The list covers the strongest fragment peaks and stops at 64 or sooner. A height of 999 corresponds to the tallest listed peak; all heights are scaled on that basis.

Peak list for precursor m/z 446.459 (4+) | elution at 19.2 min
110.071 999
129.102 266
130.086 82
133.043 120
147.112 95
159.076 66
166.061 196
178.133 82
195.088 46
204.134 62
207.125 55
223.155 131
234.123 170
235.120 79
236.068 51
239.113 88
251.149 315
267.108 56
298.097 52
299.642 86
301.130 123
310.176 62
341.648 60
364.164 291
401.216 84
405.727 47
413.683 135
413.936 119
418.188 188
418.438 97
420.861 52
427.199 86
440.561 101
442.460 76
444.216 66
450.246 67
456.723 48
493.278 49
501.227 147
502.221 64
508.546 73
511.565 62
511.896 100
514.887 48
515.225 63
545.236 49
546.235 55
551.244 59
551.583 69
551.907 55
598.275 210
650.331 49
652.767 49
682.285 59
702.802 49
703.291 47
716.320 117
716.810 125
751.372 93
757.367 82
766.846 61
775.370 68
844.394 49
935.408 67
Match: LHTGERPFSC(+57.02)PHC(+57.02)GK
Confidence: very high, 99%
Modified residues: carbamidomethylation on C10 and carbamidomethylation on C13
Molecular formula: C75H115N25O22S2
Explained intensity: 58%
Neutral mass: 1781.807 Da
Residues whose order the peaks leave open: G4-R6, P7-C10
Fragment assignments:
imm H: 110.07
y1-H2O+: 129.10
y1-NH3+: 130.09
imm C(cam): 133.04
y1+: 147.11
int(TG): 159.08
y2+: 204.13
int(PH-CO): 207.13
a2+: 223.16
int(PH): 235.12
int(HT): 239.11
b2+: 251.15
int(HC(+57.02)): 298.10
y5++: 299.64
y3+: 364.16
y14++++: 418.19
y14++++ isotope: 418.44
int(TGER): 444.22
y4+: 501.23
y13+++: 511.57
y13+++ isotope: 511.90
y9++: 545.24
b14+++: 546.24
y5+: 598.28
y12++: 716.32
y13++: 766.85

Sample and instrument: Sample conditions: run type: standard. The data were collected using HCD fragmentation. No biological sample was used; the peptides were synthesised.